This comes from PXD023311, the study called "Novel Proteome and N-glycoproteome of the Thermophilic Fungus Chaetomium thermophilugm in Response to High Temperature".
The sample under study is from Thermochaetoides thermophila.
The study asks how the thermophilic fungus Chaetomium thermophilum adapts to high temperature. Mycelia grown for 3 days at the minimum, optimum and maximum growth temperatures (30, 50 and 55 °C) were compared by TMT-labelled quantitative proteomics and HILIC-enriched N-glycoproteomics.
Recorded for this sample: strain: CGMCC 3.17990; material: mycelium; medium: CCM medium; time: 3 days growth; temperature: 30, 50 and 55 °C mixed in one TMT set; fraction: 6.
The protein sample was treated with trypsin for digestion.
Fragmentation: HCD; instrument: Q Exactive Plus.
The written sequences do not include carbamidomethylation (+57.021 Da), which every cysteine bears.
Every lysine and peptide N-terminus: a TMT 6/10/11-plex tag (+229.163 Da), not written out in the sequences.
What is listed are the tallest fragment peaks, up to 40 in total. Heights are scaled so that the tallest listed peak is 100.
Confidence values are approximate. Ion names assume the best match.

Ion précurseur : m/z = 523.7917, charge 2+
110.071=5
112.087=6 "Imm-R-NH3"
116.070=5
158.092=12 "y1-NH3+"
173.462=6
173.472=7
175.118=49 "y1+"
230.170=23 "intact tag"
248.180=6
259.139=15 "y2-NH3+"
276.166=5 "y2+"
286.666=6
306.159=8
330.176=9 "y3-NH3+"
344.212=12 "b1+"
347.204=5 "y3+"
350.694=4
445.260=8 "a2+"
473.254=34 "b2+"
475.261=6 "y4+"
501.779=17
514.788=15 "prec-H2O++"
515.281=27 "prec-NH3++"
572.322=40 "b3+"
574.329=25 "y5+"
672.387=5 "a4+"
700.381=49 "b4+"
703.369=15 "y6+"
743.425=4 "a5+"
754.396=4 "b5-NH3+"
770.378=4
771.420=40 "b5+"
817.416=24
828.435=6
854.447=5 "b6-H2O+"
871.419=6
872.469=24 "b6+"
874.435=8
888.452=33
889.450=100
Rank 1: NEVQATR, 99%
Modifications: only the fixed ones; Theoretical neutral mass: 1045.5719 Da; Explained intensity: 64%; Bonds covered: 6 of 6; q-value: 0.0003; Protein match: isopentenyl-diphosphate Delta-isomerase (CTHT_0033420, G0S5S2); Taxon: Chaetomium thermophilum